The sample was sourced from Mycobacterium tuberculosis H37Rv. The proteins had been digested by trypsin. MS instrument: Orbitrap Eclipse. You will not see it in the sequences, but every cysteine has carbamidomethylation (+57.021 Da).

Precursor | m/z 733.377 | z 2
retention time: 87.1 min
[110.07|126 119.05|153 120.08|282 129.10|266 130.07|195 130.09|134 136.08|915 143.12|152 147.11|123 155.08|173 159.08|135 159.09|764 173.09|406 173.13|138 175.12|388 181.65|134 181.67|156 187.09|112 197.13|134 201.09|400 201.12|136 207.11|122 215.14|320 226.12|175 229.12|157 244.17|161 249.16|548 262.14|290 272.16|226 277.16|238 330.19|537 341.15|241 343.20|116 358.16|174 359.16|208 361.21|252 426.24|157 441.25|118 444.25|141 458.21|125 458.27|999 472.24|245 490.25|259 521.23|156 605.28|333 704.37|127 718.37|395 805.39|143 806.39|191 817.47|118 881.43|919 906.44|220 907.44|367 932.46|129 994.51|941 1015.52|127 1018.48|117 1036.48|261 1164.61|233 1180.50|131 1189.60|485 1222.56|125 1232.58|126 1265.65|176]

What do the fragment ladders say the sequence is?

With a charge of 2+, the precursor at m/z 733.377 amounts to 1464.739 Da as a neutral molecule.

Take water plus a proton (19.018) as the start and read the y series from the C-terminus:
y1 147.11: +128.09 = K
y2 262.14: +115.03 = D
y3 361.21: +99.07 = V
y4 490.25: +129.04 = E
y5 605.28: +115.03 = D
y6 718.37: +113.09 = L/I
y7 881.43: +163.06 = Y
y8 994.51: +113.08 = L/I
y10 1164.61: +170.10 = a mass that would fit A + V, or G + L/I
y11 1265.65: +101.04 = T
Step from the last y ion to MH+: 200.10 = a mass that would fit A + E, or L/I + S, or T + V

b ions: N-terminus first, starting mass one proton (1.007):
b2 201.09: +200.08 = a mass that would fit A + E
b4 359.16: +158.07 = a mass that would fit A + S, or G + T
b5 472.24: +113.08 = L/I

Joining the ladders at b 359.16 and y 1164.61: 57.02 = G

Partial sequence: <gap 200.08>TGLLYLDEVDK. Each L may be isoleucine.

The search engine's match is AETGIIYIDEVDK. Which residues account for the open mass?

200.08 = AE (calculated 200.080)
Whole peptide: calculated 1464.735 Da, measured 1464.739.

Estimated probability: 99%
Ions assigned: 147.11 y_1, 262.14 y_2, 361.21 y_3, 490.25 y_4, 605.28 y_5, 718.37 y_6, 881.43 y_7, 994.51 y_8, 1164.61 y_10, 1265.65 y_11, 201.09 b_2, 359.16 b_4, 472.24 b_5, 129.10 y_1-H2O, 130.09 y_1-NH3, 343.20 y_3-H2O, 341.15 b_4-H2O, 173.09 a_2, 444.25 a_5, 272.16 TGI internal, 358.16 IDE internal, 521.23 YIDE internal, 136.08 Y immonium